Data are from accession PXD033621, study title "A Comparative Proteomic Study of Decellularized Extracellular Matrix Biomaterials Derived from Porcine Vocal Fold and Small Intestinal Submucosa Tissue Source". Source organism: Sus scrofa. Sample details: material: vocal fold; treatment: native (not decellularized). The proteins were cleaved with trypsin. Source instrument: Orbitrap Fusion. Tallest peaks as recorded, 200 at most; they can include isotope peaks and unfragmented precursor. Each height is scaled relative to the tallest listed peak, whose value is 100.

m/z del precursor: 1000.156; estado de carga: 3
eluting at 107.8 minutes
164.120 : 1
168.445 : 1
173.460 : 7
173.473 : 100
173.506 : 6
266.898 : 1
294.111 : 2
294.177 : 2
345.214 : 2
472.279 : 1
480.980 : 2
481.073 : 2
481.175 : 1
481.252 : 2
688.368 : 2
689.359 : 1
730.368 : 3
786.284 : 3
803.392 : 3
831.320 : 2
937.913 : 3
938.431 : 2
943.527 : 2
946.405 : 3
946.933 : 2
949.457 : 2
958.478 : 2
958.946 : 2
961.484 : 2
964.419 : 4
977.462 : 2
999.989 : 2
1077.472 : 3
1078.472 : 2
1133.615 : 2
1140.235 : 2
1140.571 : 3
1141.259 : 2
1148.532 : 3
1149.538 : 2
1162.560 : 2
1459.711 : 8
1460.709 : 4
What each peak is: 472.279 (y4) | 688.368 (y6 +TD) | 803.392 (y7 +N[Deamidated]) | 964.419 (y8 +C[Carboxymethyl]) | 1077.472 (y9 +L) | 1148.532 (y10 +A) | 1459.711 (y13 +PTI) | 730.368 (y13++) | 961.484 (b18++) | 946.405 (y8-H2O) | 1078.472 (y9 M+1) | 1149.538 (y10 M+1) | 1460.709 (y13 M+1)
Sequence: ADHQPLTEASYVNLPTIALC[Carboxymethyl]N[Deamidated]TDSPLR
Certainty: probable
Other contenders: none found
Molecular formula: C129H204N34O46S
Calculated monoisotopic mass: 2997.4390 Da
Matched intensity: 19%
Bond coverage: 7 of 26
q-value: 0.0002
Residues whose order the peaks leave open: A1-L14, P15-I17, T22-D23, S24-R27